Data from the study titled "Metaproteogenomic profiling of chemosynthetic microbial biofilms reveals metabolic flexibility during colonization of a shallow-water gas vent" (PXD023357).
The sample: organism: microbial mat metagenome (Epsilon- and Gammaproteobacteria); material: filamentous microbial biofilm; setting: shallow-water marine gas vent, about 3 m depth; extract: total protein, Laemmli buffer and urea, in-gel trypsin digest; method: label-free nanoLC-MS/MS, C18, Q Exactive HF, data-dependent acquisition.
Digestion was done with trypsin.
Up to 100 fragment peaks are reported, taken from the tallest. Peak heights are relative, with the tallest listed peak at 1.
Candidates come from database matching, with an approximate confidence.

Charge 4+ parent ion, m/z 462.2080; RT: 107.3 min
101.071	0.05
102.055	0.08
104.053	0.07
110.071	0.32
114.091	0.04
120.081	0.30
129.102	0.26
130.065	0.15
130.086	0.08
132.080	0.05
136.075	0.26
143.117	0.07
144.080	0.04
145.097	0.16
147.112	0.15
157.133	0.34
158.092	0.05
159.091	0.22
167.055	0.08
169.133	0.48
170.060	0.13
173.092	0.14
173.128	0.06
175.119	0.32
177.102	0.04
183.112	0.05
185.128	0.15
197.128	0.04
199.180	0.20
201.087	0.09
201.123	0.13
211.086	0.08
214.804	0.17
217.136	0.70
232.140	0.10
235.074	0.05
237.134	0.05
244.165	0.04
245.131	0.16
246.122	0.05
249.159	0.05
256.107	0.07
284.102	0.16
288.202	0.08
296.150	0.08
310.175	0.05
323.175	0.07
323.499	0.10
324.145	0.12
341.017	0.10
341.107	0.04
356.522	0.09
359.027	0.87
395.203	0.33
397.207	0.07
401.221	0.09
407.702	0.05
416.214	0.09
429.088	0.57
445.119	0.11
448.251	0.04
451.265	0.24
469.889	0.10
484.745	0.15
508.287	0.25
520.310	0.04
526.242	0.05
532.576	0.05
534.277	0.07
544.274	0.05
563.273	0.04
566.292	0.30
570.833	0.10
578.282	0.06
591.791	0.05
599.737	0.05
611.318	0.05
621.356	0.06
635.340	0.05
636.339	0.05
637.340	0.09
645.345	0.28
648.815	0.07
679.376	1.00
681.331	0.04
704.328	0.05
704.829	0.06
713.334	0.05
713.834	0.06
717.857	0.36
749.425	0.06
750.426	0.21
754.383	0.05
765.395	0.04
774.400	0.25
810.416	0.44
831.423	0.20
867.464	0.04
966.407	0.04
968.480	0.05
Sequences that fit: {"M[Oxidation]SWDNDIHWHLYGR": "confident, 99%"}
Modifications: oxidation on M1
Chemical formula: C83H112N24O23S
Monoisotopic mass: 1844.8053 Da
Intensity explained: 22%
Measured neutral mass: 1844.803 Da
Stretches of unproven order: M1-S2, D4-I7
Assignments:
y1 175.119
y2 232.140
y3 395.203
y4 508.287
y5 645.345
y5++ 323.175
y6 831.423
y6++ 416.214
y7 968.480
y7++ 484.745
y7+++ 323.499
y11++ 713.334
b2 235.074
y1-NH3 158.092
y6-NH3++ 407.702
y11-H2O++ 704.328
imm(M) 104.053
imm(H) 110.071
imm(Y) 136.075
imm(W) 159.091
y11-H2O++ M+1 704.829
y11++ M+1 713.834